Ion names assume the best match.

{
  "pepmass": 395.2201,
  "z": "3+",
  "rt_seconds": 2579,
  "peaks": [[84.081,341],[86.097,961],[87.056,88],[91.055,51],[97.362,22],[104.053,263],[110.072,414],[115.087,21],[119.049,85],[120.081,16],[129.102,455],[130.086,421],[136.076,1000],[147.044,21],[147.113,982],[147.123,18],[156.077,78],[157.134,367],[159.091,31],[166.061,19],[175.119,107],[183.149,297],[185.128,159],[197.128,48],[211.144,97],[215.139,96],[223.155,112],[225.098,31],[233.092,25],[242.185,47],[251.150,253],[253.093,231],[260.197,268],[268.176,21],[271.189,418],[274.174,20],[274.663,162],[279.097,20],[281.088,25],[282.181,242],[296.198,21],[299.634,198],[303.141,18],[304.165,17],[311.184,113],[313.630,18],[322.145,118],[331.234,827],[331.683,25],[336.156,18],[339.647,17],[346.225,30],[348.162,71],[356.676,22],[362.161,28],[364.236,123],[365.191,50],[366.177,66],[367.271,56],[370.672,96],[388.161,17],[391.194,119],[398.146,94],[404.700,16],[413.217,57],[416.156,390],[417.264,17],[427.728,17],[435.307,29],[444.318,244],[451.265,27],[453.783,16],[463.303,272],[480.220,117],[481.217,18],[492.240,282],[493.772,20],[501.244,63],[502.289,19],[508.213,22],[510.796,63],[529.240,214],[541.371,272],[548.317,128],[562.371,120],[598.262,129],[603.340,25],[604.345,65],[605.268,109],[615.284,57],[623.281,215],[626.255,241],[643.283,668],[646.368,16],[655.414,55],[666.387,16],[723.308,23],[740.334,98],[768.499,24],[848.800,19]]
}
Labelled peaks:
84.081  K-NH3 immonium
86.097  L/I immonium
87.056  N immonium
110.072  H immonium
129.102  y1-H2O
130.086  y1-NH3
136.076  Y immonium
147.113  y1
157.134  internal IA-CO
183.149  internal PI-CO
185.128  internal IA
211.144  internal PI
223.155  internal HL-CO
225.098  internal DH-CO
242.185  y2-H2O
251.150  internal HL
253.093  internal DH
260.197  y2
271.189  y5++
279.097  b2
282.181  internal PIA
313.630  b5-NH3++
322.145  b5++
331.234  y3
362.161  b6-NH3++
365.191  internal HLN
366.177  internal DHL
370.672  b6++
388.161  a3
398.146  b3-H2O
416.156  b3
444.318  y4
480.220  internal DHLN
501.244  a4
510.796  y9++
529.240  b4
541.371  y5
615.284  a5
626.255  b5-NH3
643.283  b5
655.414  y6
723.308  b6-NH3
740.334  b6
768.499  y7
Best match: YDHLNPIALK [confident, 99%]
Modifications: none | Elemental formula: C55H86N14O15 | Calculated mass: 1182.6397 Da | Precursor error: -1.0 ppm | Bond coverage: 9 of 9 | From protein: TRAP dicarboxylate transporter-DctP subunit (Pden_1563, A1B2B9) | Protein positions: 289-298

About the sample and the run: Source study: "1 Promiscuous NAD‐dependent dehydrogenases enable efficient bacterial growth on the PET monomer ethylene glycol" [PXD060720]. The sample comes from Paracoccus denitrificans SD1. The sample was digested using trypsin. The instrument was Orbitrap Exploris 480, and the fragmentation method was HCD.